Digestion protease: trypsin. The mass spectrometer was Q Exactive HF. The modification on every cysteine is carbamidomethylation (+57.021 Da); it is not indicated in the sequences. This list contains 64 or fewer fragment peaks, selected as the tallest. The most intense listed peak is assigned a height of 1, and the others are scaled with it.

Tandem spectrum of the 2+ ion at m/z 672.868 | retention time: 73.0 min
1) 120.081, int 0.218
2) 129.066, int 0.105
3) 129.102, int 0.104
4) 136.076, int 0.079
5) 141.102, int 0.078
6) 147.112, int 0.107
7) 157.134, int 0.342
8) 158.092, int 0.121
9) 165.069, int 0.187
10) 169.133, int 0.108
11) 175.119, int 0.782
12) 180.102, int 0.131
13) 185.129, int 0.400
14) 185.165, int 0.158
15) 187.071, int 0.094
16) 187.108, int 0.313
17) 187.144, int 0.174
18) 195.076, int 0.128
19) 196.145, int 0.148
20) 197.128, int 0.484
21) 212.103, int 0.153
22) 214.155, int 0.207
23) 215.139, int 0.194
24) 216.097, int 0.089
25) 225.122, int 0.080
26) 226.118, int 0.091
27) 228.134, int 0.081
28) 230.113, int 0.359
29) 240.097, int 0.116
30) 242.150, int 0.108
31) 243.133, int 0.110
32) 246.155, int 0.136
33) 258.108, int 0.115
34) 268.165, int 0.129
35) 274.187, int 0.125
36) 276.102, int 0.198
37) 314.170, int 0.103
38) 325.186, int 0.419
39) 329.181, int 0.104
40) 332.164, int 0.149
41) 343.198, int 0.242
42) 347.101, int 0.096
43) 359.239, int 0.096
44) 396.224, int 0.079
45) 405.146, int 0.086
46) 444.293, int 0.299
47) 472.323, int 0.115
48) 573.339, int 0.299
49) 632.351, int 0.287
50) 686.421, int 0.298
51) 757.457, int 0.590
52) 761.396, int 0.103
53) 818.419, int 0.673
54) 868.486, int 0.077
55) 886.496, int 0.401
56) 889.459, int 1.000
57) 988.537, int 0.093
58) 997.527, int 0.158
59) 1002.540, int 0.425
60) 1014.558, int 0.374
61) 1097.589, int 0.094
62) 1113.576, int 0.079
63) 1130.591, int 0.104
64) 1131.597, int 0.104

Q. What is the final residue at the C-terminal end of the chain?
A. The residue is arginine (R).

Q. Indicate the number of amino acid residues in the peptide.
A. The peptide is 12 residues long.

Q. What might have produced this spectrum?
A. ITQLAGECLLAR (very strong, 99%)

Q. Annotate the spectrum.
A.
129.07  internal AG
158.09  y1-NH3
175.12  y1
187.07  internal GE
187.14  a2
197.13  b2-H2O
212.10  internal TQ-H2O
214.16  internal QL-CO
215.14  b2
230.11  internal TQ
240.10  internal AGE-H2O
242.15  internal QL
246.16  y2
258.11  internal AGE
325.19  b3-H2O
343.20  b3
347.10  internal GEC
359.24  y3
472.32  y4
632.35  y5
761.40  y6
818.42  y7
889.46  y8
1002.54  y9
1113.58  y10-NH3
1130.59  y10
1131.60  y10 isotope
Apparently also in the isolation window: ALM[Oxidation]QEALEAVVR, charge 2, m/z 673.36; its peaks: b2 185.13, y2 274.19, b3 332.16, y4 444.29, y5 573.34, y6 686.42, y7 757.46, y8 886.50, y9 1014.56